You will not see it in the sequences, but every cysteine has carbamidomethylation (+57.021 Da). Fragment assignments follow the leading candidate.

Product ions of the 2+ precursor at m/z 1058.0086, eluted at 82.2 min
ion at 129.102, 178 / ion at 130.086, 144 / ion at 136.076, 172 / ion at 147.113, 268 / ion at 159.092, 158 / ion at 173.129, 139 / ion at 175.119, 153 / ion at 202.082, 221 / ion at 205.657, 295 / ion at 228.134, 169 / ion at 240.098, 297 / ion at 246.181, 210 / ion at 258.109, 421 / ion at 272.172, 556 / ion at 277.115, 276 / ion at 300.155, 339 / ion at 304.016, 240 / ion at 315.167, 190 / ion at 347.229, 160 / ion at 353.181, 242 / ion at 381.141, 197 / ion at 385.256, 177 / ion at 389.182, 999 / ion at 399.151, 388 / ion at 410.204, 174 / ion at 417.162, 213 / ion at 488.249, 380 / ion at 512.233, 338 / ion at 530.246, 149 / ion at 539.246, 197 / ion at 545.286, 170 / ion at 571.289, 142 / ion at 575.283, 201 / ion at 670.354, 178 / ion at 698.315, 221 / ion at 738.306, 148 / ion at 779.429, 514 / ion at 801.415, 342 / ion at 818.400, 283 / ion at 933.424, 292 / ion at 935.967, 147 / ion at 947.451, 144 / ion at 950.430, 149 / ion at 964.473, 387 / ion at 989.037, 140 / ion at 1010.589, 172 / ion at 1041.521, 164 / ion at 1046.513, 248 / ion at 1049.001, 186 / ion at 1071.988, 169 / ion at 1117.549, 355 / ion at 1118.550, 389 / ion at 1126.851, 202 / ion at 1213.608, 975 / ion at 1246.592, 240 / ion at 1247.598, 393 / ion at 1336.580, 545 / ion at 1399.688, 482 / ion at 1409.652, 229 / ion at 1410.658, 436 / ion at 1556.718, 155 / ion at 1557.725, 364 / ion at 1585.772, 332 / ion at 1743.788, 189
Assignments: y1-H2O at 129.102; y1-NH3 at 130.086; Imm-Y at 136.076; y1 at 147.113; Imm-W at 159.092; y2 at 246.181; y3 at 347.229; b4-H2O at 399.151; b4 at 417.162; b5-H2O at 512.233; b5 at 530.246; b6-H2O at 698.315; y7 at 779.429; y16²⁺ at 935.967; prec-H2O²⁺ at 1049.001; y11 at 1213.608; b11 at 1336.580; y12 at 1399.688; y13 at 1585.772
Hits:
- EDATIWWPLSDPTYATVK plus a sodium ion in place of a proton (+21.982 Da), site not determined (90%)
Protein: Inactive protein-arginine deiminase type-6 (PADI6, Q6TGC4); Organism: Homo sapiens; Measured neutral mass: 2114.003 Da

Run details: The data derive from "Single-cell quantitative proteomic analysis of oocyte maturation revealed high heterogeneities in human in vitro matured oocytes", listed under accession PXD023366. The sample was sourced from Homo sapiens. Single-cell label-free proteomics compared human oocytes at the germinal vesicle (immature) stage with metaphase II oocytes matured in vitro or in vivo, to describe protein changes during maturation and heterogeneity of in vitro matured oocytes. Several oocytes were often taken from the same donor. Sample details: material: oocyte (single cell); time: germinal vesicle stage; treatment: none (immature). The sample was digested using trypsin. Mass spectrometer Q Exactive HF, fragmentation HCD.